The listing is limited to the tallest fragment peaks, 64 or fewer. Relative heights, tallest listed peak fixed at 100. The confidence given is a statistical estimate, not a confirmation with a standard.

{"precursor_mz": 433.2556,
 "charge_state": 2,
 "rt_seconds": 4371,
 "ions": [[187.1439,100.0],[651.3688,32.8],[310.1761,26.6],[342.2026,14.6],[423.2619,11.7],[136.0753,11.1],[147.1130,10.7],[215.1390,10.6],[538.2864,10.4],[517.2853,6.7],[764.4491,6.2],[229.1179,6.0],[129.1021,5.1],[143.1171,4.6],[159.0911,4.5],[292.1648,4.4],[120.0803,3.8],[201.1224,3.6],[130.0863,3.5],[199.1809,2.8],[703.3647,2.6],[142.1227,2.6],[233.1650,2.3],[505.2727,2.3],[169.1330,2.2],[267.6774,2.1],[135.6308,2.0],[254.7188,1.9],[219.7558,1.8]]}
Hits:
#1 TLLDIYK (almost certain)
Formula: C41H68N8O12
Calculated monoisotopic mass: 864.4957 Da
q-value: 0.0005
Protein's organism: Homo sapiens
Neutral mass: 864.497 Da
Order taken from the database: none
What each peak is: a2 (187.1439); y5 (651.3688); y2 (310.1761); internal LLD (342.2026); y3 (423.2619); immonium Y (136.0753); y1 (147.1130); b2 (215.1390); y4 (538.2864); y6 (764.4491); internal LD (229.1179); y1-H2O (129.1021); y2-H2O (292.1648); internal LD-CO (201.1224); y1-NH3 (130.0863)

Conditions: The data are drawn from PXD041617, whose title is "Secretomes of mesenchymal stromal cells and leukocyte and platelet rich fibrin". Source organism: Homo sapiens. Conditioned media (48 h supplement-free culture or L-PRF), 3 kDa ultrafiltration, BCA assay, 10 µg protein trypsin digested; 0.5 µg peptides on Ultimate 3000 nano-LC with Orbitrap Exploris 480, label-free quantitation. The proteins were cleaved with trypsin. The technique used to fragment the peptides was HCD.